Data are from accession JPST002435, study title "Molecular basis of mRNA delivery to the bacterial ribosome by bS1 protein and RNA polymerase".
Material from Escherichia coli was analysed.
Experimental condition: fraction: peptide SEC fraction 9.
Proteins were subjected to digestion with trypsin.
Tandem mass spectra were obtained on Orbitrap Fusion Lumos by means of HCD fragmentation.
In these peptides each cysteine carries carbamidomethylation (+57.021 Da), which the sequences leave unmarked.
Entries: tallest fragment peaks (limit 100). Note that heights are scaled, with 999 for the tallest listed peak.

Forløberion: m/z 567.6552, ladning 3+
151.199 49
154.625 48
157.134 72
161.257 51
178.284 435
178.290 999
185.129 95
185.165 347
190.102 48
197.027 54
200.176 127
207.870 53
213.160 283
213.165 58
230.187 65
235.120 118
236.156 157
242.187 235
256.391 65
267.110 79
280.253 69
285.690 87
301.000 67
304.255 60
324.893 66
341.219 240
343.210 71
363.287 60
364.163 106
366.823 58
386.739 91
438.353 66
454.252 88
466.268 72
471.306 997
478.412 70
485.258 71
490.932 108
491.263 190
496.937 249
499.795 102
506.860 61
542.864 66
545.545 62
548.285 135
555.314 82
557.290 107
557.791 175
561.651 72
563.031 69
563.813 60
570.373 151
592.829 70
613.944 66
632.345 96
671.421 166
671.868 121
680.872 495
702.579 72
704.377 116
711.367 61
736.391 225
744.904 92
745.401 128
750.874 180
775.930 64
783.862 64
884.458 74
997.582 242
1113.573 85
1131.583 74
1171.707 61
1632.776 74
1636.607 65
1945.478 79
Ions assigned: 471.306 is y4 | 236.156 is y4^2 | 570.373 is y5 +V | 285.690 is y5^2 | 671.421 is y6 +T | 386.739 is y7^2 +T | 997.582 is y10 +PGA | 563.813 is y11^2 +E | 632.345 is y12^2 +H | 680.872 is y13^2 +P | 454.252 is y13^3 | 744.904 is y14^2 +Q | 496.937 is y14^3 | 213.160 is b2 +LV | 341.219 is b3 +Q | 704.377 is b6 +PHE | 1131.583 is b11 | 671.868 is y13-H2O^2 | 736.391 is y14-NH3^2 | 1113.573 is b11-H2O | 557.290 is b11-H2O^2 | 185.165 is a2 | 561.651 is precursor-H2O^3 | 235.120 is int(PH) | 267.110 is int(HE) | 364.163 is int(PHE) | 745.401 is y14^2 iso1
Best match: LVQPHEPGATTVPARK (99%)
PTMs: none
Chemical formula: C75H125N23O22
Calculated mass: 1699.9370 Da
Mass error: +4.0 ppm
Precursor neutral mass: 1699.944 Da
Order not fixed by the main ion series: L1-V2, P7-A9, P13-K16